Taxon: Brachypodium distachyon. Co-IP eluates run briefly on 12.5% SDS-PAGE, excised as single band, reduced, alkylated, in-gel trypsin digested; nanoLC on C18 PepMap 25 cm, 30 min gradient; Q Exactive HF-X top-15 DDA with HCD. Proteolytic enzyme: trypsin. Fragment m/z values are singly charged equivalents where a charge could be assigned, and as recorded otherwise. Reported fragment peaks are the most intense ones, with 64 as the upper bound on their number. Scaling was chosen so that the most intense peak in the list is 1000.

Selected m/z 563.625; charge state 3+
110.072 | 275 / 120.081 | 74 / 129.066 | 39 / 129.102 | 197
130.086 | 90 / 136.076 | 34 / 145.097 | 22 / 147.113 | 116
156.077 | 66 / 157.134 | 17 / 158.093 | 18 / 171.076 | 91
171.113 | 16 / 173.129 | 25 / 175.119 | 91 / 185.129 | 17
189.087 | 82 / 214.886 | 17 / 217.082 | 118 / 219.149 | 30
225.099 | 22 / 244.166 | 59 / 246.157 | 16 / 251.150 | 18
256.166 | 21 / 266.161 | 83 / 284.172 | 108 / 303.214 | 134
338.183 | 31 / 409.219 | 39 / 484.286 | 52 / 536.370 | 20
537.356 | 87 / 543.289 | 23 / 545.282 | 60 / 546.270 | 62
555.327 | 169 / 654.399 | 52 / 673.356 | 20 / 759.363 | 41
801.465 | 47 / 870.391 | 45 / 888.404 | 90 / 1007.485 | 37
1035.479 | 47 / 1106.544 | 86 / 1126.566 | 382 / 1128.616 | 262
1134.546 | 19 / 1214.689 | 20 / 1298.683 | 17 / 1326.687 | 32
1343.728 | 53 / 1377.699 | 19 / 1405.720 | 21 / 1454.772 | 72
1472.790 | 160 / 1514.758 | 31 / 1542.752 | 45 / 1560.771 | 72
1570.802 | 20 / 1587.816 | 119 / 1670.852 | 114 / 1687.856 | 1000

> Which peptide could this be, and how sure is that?
TDEERKEFVASLHK
Assignment confidence: 0.99
Alternative assignments: none

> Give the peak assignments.
147.113 (y1); 284.172 (y2); 484.286 (y4); 555.327 (y5); 654.399 (y6); 801.465 (y7); 1214.689 (y10); 1343.728 (y11); 1472.790 (y12); 1587.816 (y13); 217.082 (b2); 759.363 (b6); 888.404 (b7); 1035.479 (b8); 1134.546 (b9); 1542.752 (b13); 129.102 (y1-H2O); 130.086 (y1-NH3); 266.161 (y2-H2O); 1454.772 (y12-H2O); 1570.802 (y13-NH3); 870.391 (b7-H2O); 189.087 (a2); 1007.485 (a8); 1106.544 (a9); 1514.758 (a13); 338.183 (SLH internal); 409.219 (ASLH internal); 543.289 (EERK internal); 110.072 (Imm-H); 120.081 (Imm-F)

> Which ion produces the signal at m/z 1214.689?
The peak at m/z 1214.689 belongs to y10, i.e. the last 10 residues (RKEFVASLHK), charge 1+.

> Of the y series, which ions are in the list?
y1, y2, y4, y5, y6, y7, y10, y11, y12 and y13.

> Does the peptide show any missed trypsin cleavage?
It contains 2, located after R5 and K6.

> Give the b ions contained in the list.
b2, b6, b7, b8, b9 and b13.